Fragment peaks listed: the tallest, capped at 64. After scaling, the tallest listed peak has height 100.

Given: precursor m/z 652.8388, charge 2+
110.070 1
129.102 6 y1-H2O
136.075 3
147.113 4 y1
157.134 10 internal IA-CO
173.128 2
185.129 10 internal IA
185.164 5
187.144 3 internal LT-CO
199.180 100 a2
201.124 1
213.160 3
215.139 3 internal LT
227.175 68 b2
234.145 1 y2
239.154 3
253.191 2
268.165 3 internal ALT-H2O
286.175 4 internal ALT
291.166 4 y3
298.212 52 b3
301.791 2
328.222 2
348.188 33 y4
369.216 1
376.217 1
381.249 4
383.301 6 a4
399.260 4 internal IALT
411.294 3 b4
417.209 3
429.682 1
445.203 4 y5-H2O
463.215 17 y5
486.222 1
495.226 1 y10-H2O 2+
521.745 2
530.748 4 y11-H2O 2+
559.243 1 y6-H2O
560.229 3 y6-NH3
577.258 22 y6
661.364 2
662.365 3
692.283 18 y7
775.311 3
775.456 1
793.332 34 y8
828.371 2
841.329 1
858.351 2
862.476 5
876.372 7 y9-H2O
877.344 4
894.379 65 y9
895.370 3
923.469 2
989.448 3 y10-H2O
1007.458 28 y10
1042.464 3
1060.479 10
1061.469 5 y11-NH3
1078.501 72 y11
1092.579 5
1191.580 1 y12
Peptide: LIALTTDNN(+0.98)GGSK
Confidence in the match: firm, 98%
Molecular formula: C54H93N15O22 | Theoretical neutral mass: 1303.6620 Da | Precursor mass error: +0.8 ppm | Explained intensity: 88% | Bond coverage: 12 of 12 | Protein match: N-acetyltransferase domain-containing protein (SMACR_04641, A0A8S8ZBM8) | Residues: 185-197

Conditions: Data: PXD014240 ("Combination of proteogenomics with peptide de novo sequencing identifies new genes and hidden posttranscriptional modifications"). Source species: Sordaria macrospora. Sample details: strain: R19027 (wild type); genotype: wild type; genome: PRJNA391581; material: mycelium; time: 7 days; medium: BMM liquid medium; method: trypsin digestion, pH 8. The protein sample was treated with trypsin for digestion.